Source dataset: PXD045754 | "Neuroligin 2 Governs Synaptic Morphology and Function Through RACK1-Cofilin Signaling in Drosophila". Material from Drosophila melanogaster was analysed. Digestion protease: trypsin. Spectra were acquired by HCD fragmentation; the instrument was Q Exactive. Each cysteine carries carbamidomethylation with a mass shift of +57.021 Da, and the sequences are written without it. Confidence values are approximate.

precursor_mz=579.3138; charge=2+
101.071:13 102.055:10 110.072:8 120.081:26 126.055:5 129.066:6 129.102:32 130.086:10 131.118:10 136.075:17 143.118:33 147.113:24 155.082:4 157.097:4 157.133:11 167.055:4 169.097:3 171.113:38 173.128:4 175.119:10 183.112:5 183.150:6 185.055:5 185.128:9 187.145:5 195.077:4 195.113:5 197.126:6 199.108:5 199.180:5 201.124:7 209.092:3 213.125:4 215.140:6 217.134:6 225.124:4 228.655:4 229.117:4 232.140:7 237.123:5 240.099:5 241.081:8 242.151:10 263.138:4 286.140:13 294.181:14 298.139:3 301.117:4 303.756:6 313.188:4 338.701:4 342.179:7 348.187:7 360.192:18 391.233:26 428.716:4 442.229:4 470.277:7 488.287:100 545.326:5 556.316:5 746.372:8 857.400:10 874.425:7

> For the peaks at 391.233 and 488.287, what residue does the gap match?
A gap of 97.054 fits proline (P), residue mass 97.053.

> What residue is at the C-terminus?
It is lysine (K).

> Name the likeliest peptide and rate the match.
1. VALQEEPPFK 99%

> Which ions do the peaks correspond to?
488.287	y4
171.113	b2
143.118	a2
129.102	y1-H2O
120.081	Imm-F
391.233	y3
147.113	y1
294.181	y2
101.071	Imm-Q
157.133	int(AL-CO)
242.151	int(LQ)
102.055	Imm-E
130.086	y1-NH3
857.400	y7-NH3
185.128	int(AL)
746.372	y6
874.425	y7
470.277	y4-H2O
342.179	int(PPF)
195.113	int(PP)
442.229	int(ALQE)
313.188	int(ALQ)
428.716	y7-H2O(2+)